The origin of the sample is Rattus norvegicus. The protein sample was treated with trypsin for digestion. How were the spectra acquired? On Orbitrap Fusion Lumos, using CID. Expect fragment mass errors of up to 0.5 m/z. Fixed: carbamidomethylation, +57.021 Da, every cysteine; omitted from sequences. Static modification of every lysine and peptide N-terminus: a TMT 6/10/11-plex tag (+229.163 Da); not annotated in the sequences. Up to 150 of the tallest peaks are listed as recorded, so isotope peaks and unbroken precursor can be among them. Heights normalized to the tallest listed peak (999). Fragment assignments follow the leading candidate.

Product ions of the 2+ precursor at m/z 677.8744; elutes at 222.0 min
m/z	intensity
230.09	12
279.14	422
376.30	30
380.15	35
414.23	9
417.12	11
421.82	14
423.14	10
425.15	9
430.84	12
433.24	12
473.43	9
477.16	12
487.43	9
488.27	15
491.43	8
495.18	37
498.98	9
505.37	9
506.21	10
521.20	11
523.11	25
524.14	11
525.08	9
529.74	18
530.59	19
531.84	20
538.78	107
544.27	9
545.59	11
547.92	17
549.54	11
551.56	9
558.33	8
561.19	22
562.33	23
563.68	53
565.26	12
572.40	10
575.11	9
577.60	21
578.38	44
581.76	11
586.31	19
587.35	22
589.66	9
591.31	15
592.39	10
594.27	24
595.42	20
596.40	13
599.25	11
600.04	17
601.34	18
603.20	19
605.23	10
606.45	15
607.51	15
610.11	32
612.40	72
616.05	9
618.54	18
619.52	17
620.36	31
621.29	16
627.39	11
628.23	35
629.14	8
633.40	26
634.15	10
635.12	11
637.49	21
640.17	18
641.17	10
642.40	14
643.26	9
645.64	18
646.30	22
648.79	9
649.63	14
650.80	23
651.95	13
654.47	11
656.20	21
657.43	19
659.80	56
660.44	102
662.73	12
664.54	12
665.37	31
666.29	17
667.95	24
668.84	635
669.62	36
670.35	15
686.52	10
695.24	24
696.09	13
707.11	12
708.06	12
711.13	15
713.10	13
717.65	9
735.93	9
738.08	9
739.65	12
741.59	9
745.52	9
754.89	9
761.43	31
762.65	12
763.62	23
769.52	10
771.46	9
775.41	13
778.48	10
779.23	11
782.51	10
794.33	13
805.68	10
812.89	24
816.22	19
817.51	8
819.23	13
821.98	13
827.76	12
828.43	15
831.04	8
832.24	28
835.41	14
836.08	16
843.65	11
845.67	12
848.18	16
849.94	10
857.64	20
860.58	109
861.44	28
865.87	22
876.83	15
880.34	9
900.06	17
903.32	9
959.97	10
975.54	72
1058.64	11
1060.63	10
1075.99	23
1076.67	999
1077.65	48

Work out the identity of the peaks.
y2 +PY (279.14), y3 +T (380.15), y4 +D (495.18), y5 +V (594.27), y6 +T (695.24), b4 (660.44), b5 +T (761.43), b6 +V (860.58), b7 +D (975.54), b8 +T (1076.67), p-H2O^2 (668.84), y6 isotope (696.09), b6 isotope (861.44), b8 isotope (1077.65)

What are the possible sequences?
AIFVTVDTPY [0.99]

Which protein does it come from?
2-Hydroxyacid oxidase 1 (Hao1, B0BNF9), residues 154 to 163.